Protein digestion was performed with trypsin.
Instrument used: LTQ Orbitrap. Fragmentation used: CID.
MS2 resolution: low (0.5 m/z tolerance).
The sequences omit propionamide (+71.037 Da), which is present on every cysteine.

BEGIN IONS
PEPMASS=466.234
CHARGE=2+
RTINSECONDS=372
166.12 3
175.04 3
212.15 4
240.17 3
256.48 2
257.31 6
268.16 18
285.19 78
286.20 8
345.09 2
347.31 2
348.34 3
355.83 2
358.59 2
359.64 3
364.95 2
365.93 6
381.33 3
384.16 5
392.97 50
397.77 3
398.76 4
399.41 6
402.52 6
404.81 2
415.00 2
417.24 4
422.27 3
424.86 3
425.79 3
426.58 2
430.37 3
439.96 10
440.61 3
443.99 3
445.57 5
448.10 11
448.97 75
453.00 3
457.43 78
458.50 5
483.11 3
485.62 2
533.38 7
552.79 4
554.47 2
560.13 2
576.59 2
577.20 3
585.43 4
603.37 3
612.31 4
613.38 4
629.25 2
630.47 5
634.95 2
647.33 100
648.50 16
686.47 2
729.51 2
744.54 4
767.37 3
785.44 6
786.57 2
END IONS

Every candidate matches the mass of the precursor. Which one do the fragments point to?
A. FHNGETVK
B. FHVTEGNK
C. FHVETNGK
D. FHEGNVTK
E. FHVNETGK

Candidate A: FHNGETVK.

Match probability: 0.98
Marked peaks: y3 347.31 | y5 533.38 | y6 647.33 | y7(2+) 392.97 | b2 285.19 | b5 585.43 | b6 686.47 | b7 785.44 | b2-NH3 268.16 | b3-H2O 381.33 | a2 257.31 | prec-H2O(2+) 457.43 | y6 isotope 648.50 | b7 isotope 786.57